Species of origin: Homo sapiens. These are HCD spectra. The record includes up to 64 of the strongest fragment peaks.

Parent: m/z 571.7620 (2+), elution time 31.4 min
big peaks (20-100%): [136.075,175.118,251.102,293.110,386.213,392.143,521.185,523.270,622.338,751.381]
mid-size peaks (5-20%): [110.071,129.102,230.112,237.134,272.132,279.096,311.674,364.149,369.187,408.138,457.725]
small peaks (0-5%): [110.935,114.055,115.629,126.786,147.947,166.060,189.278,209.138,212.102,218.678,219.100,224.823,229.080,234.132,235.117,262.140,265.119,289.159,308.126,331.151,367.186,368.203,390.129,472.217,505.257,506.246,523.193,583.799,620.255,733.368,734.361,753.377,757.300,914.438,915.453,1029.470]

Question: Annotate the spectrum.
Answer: Imm-H 110.071, b(1) 114.055, Imm-Y 136.075, y(1) 175.118, int. VH-CO 209.138, int. PN 212.102, b(2) 229.080, int. HP 235.117, int. VH 237.134, int. DY-CO 251.102, y(4)++ 262.140, int. YE-CO 265.119, y(2)-NH3 272.132, int. DY 279.096, y(2) 289.159, int. YE 293.110, y(5)++ 311.674, a(3) 364.149, y(6)-H2O++ 367.186, y(3)-H2O 368.203, y(3)-NH3 369.187, y(3) 386.213, int. DYE-H2O 390.129, b(3) 392.143, int. DYE 408.138, y(7)++ 457.725, y(4)-H2O 505.257, y(4)-NH3 506.246, b(4) 521.185, y(4) 523.270, b(5) 620.255, y(5) 622.338, y(6)-H2O 733.368, y(6)-NH3 734.361, y(6) 751.381, y(7) 914.438, y(8) 1029.470

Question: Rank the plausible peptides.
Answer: (ac)-ADYEVHPNR (0.99)